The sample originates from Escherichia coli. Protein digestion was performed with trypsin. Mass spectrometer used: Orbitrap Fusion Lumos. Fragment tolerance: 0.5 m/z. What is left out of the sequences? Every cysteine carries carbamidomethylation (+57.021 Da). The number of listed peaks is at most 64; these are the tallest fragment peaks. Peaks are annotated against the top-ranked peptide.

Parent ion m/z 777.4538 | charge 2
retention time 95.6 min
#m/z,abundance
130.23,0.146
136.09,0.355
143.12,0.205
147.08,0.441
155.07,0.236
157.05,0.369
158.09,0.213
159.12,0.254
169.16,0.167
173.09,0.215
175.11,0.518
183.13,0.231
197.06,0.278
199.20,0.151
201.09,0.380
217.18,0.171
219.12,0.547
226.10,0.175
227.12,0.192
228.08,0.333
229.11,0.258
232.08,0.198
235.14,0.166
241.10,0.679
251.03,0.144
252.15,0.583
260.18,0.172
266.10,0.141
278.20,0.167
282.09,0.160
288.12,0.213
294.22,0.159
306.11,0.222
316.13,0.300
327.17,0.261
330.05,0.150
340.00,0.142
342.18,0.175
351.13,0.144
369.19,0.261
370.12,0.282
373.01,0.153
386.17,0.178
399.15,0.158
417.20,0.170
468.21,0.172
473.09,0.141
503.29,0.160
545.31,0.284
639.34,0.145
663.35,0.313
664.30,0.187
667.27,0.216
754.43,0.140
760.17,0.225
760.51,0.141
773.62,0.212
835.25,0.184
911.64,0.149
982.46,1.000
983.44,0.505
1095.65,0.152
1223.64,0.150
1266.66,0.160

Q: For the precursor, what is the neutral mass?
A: 1552.893 Da; that is (m/z − 1.00728) times 2.

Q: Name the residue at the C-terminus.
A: Residue: lysine (K).

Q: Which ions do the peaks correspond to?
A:
y1 147.08
y2 260.18
b4 468.21
b6 667.27
b7 754.43
b9 982.46
b10 1095.65
b11 1223.64
b2-NH3 241.10
a3 327.17
a6 639.34
b9 13C 983.44

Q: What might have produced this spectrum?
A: TRPIQASLDLQALK (prob. 99%)

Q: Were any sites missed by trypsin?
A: No missed cleavages.